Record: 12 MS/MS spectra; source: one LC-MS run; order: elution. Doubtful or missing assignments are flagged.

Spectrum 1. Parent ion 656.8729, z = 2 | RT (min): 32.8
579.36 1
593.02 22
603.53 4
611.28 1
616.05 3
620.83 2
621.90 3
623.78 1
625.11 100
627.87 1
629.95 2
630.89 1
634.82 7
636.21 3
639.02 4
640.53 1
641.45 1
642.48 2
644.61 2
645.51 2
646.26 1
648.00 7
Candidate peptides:
  (tmt)-M(ox)AQTIM(ox)K(tmt) (0.60)
Peaks accounted for: 636.21 is y(3), 648.00 is precursor-H2O^2+

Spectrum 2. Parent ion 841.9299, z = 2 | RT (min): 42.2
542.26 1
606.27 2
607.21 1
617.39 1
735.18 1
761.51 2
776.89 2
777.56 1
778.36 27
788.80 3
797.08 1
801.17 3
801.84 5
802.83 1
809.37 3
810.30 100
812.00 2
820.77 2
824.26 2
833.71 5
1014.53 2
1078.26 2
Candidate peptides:
  (tmt)-NM(ox)DSM(ox)PELQK(tmt) (0.60)
Peaks accounted for: -

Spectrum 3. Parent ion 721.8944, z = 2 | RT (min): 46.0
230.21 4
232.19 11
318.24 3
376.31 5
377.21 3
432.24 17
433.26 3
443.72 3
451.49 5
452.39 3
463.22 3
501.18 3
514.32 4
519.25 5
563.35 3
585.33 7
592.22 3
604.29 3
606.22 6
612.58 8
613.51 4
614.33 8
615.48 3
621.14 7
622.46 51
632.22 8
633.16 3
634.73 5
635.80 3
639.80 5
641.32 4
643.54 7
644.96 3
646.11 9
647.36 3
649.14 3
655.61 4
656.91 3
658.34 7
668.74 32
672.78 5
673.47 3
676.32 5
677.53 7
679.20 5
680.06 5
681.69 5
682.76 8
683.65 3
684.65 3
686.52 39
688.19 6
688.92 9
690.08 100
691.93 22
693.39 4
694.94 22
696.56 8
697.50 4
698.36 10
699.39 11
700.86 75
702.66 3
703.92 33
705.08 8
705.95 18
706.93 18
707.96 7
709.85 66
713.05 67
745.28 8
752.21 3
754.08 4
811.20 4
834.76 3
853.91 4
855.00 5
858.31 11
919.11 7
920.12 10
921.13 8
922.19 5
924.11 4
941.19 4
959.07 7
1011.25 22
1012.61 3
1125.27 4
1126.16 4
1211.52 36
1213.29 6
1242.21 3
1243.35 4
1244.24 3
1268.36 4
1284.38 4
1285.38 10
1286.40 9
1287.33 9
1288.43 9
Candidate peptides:
  (tmt)-SDSILLTHDGR (0.99)
Modifications: a TMT 6/10/11-plex tag on the N-terminus; Theoretical neutral mass: 1441.7728 Da; Bonds covered: 6 of 10; Protein match: Serine/threonine-protein kinase PAK 4 (PAK4, O96013); Residues: 443-453
Peaks accounted for: 232.19 is y(2), 585.33 is y(5), 698.36 is y(6), 1011.25 is y(9), 432.24 is b(2), 519.25 is b(3), 632.22 is b(4), 745.28 is b(5), 858.31 is b(6), 1211.52 is b(9), 501.18 is b(3)-H2O, 614.33 is b(4)-H2O, 604.29 is a(4), 713.05 is precursor-H2O^2+, 433.26 is b(2) iso1, 615.48 is b(4)-H2O iso1, 633.16 is b(4) iso1

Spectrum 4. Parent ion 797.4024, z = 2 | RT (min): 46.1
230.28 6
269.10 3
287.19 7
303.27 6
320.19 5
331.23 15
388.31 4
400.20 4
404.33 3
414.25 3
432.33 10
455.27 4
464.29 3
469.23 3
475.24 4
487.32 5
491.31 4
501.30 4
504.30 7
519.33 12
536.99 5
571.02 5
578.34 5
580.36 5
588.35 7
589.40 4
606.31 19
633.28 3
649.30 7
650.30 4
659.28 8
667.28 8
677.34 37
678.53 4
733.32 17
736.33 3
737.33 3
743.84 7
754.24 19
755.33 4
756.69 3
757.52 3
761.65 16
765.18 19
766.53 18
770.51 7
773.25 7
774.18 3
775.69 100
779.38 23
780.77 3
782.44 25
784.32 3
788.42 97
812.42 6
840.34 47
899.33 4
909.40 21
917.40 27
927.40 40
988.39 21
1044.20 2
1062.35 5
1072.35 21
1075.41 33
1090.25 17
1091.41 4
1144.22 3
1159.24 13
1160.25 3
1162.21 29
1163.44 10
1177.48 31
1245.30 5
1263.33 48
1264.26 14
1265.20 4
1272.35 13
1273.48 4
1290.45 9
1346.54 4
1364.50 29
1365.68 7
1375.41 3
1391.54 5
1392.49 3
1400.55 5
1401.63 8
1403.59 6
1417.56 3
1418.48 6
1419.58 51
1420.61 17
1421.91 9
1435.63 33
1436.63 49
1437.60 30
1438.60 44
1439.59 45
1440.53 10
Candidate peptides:
  (tmt)-TTSSAYSYSLER (0.99)
Modifications: a TMT 6/10/11-plex tag on the N-terminus; Theoretical neutral mass: 1592.7885 Da; Bonds covered: 11 of 11; Protein match: Pyruvate dehydrogenase phosphatase regulatory subunit, mitochondrial (PDPR, Q8NCN5); Residues: 799-810
Peaks accounted for: 504.30 is y(4), 667.28 is y(5), 754.24 is y(6), 917.40 is y(7), 988.39 is y(8), 1075.41 is y(9), 1263.33 is y(11), 331.23 is b(1), 432.33 is b(2), 519.33 is b(3), 606.31 is b(4), 677.34 is b(5), 840.34 is b(6), 927.40 is b(7), 1177.48 is b(9), 1290.45 is b(10), 1419.58 is b(11), 400.20 is y(3)-NH3, 736.33 is y(6)-H2O, 737.33 is y(6)-NH3, 414.25 is b(2)-H2O, 501.30 is b(3)-H2O, 588.35 is b(4)-H2O, 659.28 is b(5)-H2O, 909.40 is b(7)-H2O, 1072.35 is b(8)-H2O, 1401.63 is b(11)-H2O, 303.27 is a(1), 404.33 is a(2), 491.31 is a(3), 578.34 is a(4), 788.42 is precursor-H2O^2+, 678.53 is b(5) iso1, 755.33 is y(6) iso1, 1264.26 is y(11) iso1, 1420.61 is b(11) iso1

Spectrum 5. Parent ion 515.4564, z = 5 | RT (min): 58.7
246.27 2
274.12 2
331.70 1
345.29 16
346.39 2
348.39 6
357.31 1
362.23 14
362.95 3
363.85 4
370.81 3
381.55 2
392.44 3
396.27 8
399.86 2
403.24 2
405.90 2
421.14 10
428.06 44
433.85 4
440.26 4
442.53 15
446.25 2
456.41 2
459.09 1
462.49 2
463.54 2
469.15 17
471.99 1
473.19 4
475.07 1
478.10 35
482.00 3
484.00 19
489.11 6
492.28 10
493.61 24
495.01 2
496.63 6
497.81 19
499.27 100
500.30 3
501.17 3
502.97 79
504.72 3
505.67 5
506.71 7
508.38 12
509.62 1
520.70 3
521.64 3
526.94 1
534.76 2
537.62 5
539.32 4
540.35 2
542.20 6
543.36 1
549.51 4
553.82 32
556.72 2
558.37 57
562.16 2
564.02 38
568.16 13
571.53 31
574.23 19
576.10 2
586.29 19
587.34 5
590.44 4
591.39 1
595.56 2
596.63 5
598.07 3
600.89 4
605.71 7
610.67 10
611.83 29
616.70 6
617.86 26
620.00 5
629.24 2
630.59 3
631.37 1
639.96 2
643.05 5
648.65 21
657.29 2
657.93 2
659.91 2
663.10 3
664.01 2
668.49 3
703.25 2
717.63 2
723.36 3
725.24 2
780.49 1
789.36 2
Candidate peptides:
  (tmt)-DAGLHC(cam)LELGHTGEAGPHAM(ox)VR (0.99)
Modifications: a TMT 6/10/11-plex tag on the N-terminus, carbamidomethylation on C6 and oxidation on M20; Theoretical neutral mass: 2572.2478 Da; Bonds covered: 12 of 21; Protein match: Phosphoribosylformylglycinamidine synthase (PFAS, O15067); Residues: 970-991
Peaks accounted for: 274.12 is y(2), 421.14 is y(3), 492.28 is y(4), 629.24 is y(5), 428.06 is y(8)^2+, 571.53 is y(11)^2+, 617.86 is y(17)^3+, 345.29 is b(1), 473.19 is b(3), 586.29 is b(4), 723.36 is b(5), 362.23 is b(5)^2+, 442.53 is b(6)^2+, 648.65 is b(10)^2+, 574.23 is b(14)^3+, 587.34 is b(4) iso1

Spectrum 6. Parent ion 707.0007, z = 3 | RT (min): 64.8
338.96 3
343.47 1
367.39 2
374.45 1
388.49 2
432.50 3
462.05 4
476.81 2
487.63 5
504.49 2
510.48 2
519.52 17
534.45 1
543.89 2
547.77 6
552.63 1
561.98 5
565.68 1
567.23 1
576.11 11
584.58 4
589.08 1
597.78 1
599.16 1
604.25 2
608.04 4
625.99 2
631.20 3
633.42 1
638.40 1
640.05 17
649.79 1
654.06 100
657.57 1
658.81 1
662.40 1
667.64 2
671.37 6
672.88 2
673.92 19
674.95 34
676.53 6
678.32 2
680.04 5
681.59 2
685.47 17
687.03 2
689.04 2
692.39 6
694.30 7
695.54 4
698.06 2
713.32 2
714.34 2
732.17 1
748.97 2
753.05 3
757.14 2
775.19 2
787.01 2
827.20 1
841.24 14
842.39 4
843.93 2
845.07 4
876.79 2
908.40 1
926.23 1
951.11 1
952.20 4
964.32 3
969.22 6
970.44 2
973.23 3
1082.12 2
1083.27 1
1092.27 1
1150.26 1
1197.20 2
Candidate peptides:
  (tmt)-HHGDVM(ox)DLQFFDQER (0.99)
Modifications: a TMT 6/10/11-plex tag on the N-terminus and oxidation on M6; Theoretical neutral mass: 2117.9792 Da; Bonds covered: 5 of 14; Protein match: Nucleoporin Nup43 (NUP43, Q8NFH3); Residues: 73-87
Peaks accounted for: 694.30 is y(5), 841.24 is y(6), 672.88 is y(10)^2+, 519.52 is b(7)^2+, 576.11 is b(8)^2+, 640.05 is b(9)^2+, 842.39 is y(6) iso1

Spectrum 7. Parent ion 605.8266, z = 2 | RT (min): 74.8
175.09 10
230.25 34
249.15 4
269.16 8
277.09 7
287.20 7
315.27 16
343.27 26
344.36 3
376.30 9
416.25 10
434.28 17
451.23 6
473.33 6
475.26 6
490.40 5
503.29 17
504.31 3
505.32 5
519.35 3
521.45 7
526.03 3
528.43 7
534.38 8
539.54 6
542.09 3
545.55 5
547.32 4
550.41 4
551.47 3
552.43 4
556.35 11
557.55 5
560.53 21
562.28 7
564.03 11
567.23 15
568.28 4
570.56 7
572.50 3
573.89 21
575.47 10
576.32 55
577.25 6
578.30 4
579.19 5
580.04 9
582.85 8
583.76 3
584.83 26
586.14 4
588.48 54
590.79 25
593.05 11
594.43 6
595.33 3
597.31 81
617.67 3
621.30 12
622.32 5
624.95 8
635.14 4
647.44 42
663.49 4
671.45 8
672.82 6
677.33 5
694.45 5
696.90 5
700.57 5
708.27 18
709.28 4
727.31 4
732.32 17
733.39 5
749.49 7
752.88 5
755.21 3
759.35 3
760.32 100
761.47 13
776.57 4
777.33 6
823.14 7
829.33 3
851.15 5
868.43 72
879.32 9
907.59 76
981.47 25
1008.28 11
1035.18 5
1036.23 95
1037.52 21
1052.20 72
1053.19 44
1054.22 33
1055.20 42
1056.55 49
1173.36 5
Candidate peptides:
  (tmt)-LC(cam)SGLFER (0.99)
Modifications: a TMT 6/10/11-plex tag on the N-terminus and carbamidomethylation on C2; Theoretical neutral mass: 1209.6379 Da; Bonds covered: 7 of 7; Protein match: Kinesin-like protein KIF13B (KIF13B, Q9NQT8); Residues: 126-133
Peaks accounted for: 175.09 is y(1), 451.23 is y(3), 621.30 is y(5), 708.27 is y(6), 868.43 is y(7), 343.27 is b(1), 503.29 is b(2), 647.44 is b(4), 760.32 is b(5), 907.59 is b(6), 287.20 is y(2)-NH3, 434.28 is y(3)-NH3, 547.32 is y(4)-NH3, 315.27 is a(1), 475.26 is a(2), 562.28 is a(3), 597.31 is precursor-H2O^2+, 504.31 is b(2) iso1, 622.32 is y(5) iso1, 709.28 is y(6) iso1, 761.47 is b(5) iso1

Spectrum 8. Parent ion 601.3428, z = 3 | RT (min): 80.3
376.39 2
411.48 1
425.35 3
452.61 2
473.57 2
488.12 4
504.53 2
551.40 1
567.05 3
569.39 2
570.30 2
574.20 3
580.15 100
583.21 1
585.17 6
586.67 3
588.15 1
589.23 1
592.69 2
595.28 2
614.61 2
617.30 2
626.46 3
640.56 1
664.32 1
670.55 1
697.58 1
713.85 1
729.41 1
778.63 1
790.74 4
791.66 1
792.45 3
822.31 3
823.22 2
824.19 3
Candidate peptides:
  (tmt)-DK(tmt)FPGEFM(ox)K(tmt) (0.90)
Modifications: a TMT 6/10/11-plex tag on the N-terminus, a TMT 6/10/11-plex tag on K2, oxidation on M8 and a TMT 6/10/11-plex tag on K9; Theoretical neutral mass: 1801.0053 Da; Bonds covered: 3 of 8; Protein match: FACT complex subunit SPT16 (SUPT16H, Q9Y5B9); Residues: 140-148
Peaks accounted for: 376.39 is y(1), 425.35 is b(3)^2+, 567.05 is b(6)^2+

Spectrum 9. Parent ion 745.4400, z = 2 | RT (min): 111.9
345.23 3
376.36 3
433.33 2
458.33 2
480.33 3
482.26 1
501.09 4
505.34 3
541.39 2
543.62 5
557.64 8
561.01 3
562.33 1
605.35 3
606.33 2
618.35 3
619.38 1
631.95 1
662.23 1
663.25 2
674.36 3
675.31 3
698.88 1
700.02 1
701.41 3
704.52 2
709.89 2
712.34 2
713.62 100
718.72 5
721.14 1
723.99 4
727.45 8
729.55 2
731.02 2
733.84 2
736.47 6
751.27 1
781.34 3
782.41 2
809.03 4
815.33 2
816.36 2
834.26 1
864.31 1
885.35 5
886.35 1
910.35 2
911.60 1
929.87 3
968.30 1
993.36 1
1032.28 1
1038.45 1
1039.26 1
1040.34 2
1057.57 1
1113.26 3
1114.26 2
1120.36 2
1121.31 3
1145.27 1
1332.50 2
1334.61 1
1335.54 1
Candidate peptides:
  (tmt)-DLM(ox)PLLEGK(tmt) (0.90)
Modifications: a TMT 6/10/11-plex tag on the N-terminus, oxidation on M3 and a TMT 6/10/11-plex tag on K9; Theoretical neutral mass: 1488.8627 Da; Bonds covered: 5 of 8; Protein match: Steryl-sulfatase (STS, P08842); Residues: 425-433
Peaks accounted for: 376.36 is y(1), 433.33 is y(2), 675.31 is y(4), 345.23 is b(1), 605.35 is b(3), 815.33 is b(5), 674.36 is a(4), 736.47 is precursor-H2O^2+, 606.33 is b(3) iso1

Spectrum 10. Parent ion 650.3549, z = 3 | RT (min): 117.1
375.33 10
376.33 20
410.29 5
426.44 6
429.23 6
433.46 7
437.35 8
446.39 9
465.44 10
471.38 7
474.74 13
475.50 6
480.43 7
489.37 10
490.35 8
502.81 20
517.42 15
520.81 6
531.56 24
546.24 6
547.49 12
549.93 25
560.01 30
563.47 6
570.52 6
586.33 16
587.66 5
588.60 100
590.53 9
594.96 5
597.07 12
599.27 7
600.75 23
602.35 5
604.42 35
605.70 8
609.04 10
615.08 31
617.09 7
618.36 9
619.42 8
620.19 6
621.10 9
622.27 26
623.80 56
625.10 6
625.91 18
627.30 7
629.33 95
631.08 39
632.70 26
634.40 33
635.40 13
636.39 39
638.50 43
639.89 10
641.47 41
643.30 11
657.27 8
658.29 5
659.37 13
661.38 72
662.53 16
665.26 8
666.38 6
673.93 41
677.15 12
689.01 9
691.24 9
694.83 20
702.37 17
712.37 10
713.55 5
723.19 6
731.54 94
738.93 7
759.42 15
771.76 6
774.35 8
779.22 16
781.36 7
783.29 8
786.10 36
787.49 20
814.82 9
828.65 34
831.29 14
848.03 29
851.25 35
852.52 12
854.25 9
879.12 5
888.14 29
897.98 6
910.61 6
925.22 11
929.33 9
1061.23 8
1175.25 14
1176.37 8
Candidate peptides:
  (tmt)-QIYGC(cam)PLGGIGGGTITR (0.99)
Modifications: a TMT 6/10/11-plex tag on the N-terminus and carbamidomethylation on C5; Theoretical neutral mass: 1948.0403 Da; Bonds covered: 10 of 16; Protein match: Non-lysosomal glucosylceramidase (GBA2, Q9HCG7); Residues: 148-164
Peaks accounted for: 547.49 is y(5), 604.42 is y(6), 661.38 is y(7), 774.35 is y(8), 831.29 is y(9), 549.93 is y(12)^2+, 471.38 is b(2), 634.40 is b(3), 691.24 is b(4), 851.25 is b(5), 560.01 is b(8)^2+, 588.60 is b(9)^2+, 888.14 is b(16)^2+, 586.33 is y(6)-H2O, 828.65 is b(15)-H2O^2+, 635.40 is b(3) iso1, 662.53 is y(7) iso1

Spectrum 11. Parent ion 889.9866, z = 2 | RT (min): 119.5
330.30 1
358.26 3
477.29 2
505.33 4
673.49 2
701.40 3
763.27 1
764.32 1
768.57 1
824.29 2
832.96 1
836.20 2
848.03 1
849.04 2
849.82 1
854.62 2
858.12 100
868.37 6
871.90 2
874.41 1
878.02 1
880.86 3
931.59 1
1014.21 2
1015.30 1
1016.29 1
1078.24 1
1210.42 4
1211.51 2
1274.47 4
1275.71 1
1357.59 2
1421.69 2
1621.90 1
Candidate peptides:
  (tmt)-QFPVM(ox)TEAITQIR (0.90)
Modifications: a TMT 6/10/11-plex tag on the N-terminus and oxidation on M5; Theoretical neutral mass: 1777.9599 Da; Bonds covered: 2 of 12; Protein match: Acyl-CoA dehydrogenase family member 10 (ACAD10, Q6JQN1); Residues: 134-146
Peaks accounted for: 1274.47 is y(11), 358.26 is b(1), 505.33 is b(2), 880.86 is precursor-H2O^2+

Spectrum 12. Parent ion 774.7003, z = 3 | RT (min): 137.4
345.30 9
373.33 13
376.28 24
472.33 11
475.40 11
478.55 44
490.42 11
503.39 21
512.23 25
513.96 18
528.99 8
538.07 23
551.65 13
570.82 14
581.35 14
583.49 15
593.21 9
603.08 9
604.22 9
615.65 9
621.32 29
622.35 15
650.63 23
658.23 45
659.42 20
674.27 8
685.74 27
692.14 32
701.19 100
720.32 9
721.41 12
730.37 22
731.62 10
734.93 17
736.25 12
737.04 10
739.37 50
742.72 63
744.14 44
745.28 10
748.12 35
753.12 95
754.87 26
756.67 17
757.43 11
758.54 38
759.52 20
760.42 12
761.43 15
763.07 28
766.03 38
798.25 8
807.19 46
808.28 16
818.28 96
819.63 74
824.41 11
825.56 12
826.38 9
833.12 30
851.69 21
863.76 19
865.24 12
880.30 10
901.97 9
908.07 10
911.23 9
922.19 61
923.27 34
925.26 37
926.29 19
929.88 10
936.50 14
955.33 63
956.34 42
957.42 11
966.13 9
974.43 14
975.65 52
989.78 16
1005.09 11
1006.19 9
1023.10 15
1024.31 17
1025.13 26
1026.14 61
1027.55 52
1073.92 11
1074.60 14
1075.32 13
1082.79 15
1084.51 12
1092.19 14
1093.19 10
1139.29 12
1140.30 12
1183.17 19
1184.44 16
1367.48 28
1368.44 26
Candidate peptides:
  (tmt)-DFEADDTC(cam)LAHC(cam)WVVVR (0.99)
Modifications: a TMT 6/10/11-plex tag on the N-terminus, carbamidomethylation on C8 and carbamidomethylation on C12; Theoretical neutral mass: 2321.0772 Da; Bonds covered: 9 of 16; Protein match: Probable tRNA(His) guanylyltransferase (THG1L, Q9NWX6); Residues: 40-56
Peaks accounted for: 658.23 is y(5), 818.28 is y(6), 955.33 is y(7), 701.19 is y(11)^2+, 758.54 is y(12)^2+, 989.78 is y(16)^2+, 692.14 is b(4), 807.19 is b(5), 922.19 is b(6), 1367.48 is b(10), 753.12 is b(11)^2+, 833.12 is b(12)^2+, 975.65 is b(14)^2+, 1074.60 is b(16)^2+, 593.21 is a(3), 659.42 is y(5) iso1, 808.28 is b(5) iso1, 923.27 is b(6) iso1, 956.34 is y(7) iso1, 1368.44 is b(10) iso1

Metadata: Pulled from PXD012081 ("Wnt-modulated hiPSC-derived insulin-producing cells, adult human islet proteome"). The sample under study is from Homo sapiens. The study tests whether modulating Wnt signalling (WNT3A, WNT4, WNT5A, WNT5B, WNT5A plus WNT5B, or the tankyrase inhibitor G007-LK) helps hiPSC-derived stage 7 insulin-producing cells mature toward adult human islets. Cells from three hiPSC lines at stages S6, S7 day 7, S7 day 14 and Wnt-modulated S7 cells, together with pooled adult human islets, were compared by TMT 11-plex global proteomics. Each LC-MS run is one basic-pH fraction of a multiplexed pool, so each run holds all conditions. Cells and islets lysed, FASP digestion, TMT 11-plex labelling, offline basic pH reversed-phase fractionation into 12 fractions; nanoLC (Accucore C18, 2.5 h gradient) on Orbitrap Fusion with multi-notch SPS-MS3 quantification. Sample conditions: run type: fraction series; material: hiPSC-derived pancreatic endocrine cells and adult pancreatic islets (mixed in TMT pool); extract: basic pH reversed-phase peptide fraction. The peptides come from proteins digested with trypsin. Run on Orbitrap Fusion, fragmented with CID. MS2 resolution: low (0.5 m/z tolerance).